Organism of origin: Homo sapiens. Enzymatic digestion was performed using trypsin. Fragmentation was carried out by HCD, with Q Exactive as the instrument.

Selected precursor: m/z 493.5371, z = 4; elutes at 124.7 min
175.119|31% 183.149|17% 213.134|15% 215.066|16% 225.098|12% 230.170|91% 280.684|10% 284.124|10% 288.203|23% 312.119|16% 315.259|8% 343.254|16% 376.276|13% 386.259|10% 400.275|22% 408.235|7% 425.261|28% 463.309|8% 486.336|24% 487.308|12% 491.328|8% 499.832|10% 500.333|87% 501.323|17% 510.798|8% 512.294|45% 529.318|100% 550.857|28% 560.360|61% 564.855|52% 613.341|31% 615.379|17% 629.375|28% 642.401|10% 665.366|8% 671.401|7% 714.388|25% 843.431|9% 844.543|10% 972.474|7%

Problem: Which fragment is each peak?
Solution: y1 +R = 175.119 | y2 +L = 288.203 | y3 +H = 425.261 | y3++ = 213.134 | y4 +S = 512.294 | y5 +T = 613.341 | y6 +T = 714.388 | y7 +E = 843.431 | y8 +E = 972.474 | y9++ +K(+229.16) = 665.366 | b1 +(+229.16)-I = 343.254 | b2 +G = 400.275 | b3 +E = 529.318 | b4 +I = 642.401 | b5++ +K(+229.16) = 500.333 | b6++ +E = 564.855 | b7++ +E = 629.375 | y3-NH3 = 408.235 | b5-H2O++ = 491.328 | a1 = 315.259 | a3 = 501.323 | internal SH = 225.098 | internal K(+229.16)E = 487.308 | cleaved tag = 230.170

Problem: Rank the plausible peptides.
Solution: (+229.16)-IGEIK(+229.16)EETTSHLR (confident, 99%)